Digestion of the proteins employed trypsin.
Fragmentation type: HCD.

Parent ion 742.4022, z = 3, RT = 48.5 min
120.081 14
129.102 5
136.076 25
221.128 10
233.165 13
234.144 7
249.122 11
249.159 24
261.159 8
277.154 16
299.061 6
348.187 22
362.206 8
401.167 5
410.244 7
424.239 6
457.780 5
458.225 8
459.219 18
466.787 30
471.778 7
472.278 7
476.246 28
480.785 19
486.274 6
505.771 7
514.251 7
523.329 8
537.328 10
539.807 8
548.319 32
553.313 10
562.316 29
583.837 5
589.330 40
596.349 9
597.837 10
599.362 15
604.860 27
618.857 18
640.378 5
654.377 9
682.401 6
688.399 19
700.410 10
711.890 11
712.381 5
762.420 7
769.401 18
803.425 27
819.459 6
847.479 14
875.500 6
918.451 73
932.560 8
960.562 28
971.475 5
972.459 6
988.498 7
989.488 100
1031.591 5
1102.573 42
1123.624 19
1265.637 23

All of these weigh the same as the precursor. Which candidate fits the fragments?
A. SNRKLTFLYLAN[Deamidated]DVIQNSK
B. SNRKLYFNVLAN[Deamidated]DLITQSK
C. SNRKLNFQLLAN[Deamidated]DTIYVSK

The answer is SNRKLTFLYLAN[Deamidated]DVIQNSK, option A. Number of matched b and y ions: 23 for A, 5 for B and 3 for C.

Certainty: 0.99
Peak annotations: 120.081: F immonium | 129.102: y1-H2O | 136.076: Y immonium | 221.128: int(TF-CO) | 233.165: int(FL-CO) | 234.144: y2 | 249.122: int(TF) | 249.159: int(LY-CO) | 261.159: int(FL) | 277.154: int(LY) | 348.187: y3 | 362.206: int(LTF) | 401.167: int(AN[Deamidated]DV) | 424.239: b7^2 | 459.219: y4-NH3 | 471.778: b8-H2O^2 | 472.278: b8-H2O^2 13C | 476.246: y4 | 480.785: b8^2 | 486.274: b4 | 553.313: b9-H2O^2 | 562.316: b9^2 | 589.330: y5 | 599.362: b5 | 618.857: b10^2 | 654.377: b11^2 | 682.401: b6-H2O | 688.399: y6 | 700.410: b6 | 711.890: b12^2 | 769.401: b13^2 | 803.425: y7 | 847.479: b7 | 918.451: y8 | 960.562: b8 | 971.475: y9-H2O | 972.459: y9-NH3 | 989.488: y9 | 1102.573: y10 | 1123.624: b9 | 1265.637: y11